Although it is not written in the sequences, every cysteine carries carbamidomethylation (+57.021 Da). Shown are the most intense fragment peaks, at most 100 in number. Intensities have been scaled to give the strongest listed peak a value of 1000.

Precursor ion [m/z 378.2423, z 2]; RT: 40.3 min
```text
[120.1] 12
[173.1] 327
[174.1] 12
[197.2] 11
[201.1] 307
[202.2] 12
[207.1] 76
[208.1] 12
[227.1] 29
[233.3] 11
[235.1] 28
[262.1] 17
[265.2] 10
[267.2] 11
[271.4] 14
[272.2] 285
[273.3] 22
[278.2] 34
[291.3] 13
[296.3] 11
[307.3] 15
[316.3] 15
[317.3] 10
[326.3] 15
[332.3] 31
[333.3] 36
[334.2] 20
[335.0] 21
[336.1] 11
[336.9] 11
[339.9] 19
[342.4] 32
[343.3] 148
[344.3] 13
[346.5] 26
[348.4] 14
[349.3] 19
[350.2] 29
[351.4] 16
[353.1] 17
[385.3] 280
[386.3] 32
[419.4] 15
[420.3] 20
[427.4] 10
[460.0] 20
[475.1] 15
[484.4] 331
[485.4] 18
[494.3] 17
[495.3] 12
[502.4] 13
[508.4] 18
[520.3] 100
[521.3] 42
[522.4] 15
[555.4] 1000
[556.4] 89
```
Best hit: SLAVIPR
Confidence: 95%
PTMs: none; Theoretical neutral mass: 754.4701 Da; Bond coverage: 3 of 6; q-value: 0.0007; Organism: Trypanosoma cruzi
Fragment assignments:
* 555.4 = y5
* 484.4 = y4
* 173.1 = a2
* 201.1 = b2
* 272.2 = y2 or b3
* 385.3 = y3
* 343.3 = a4
* 556.4 = y5 13C
* 278.2 = y5 2+
* 386.3 = y3 13C
* 485.4 = y4 13C

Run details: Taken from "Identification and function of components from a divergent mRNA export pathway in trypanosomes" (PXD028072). Sample source (organism): Trypanosoma cruzi Dm28c. Experimental condition: strain: Dm28c; genotype: wild type. Digest: trypsin. Data acquired on LTQ Orbitrap XL ETD. MS2 resolution: low (0.5 m/z tolerance).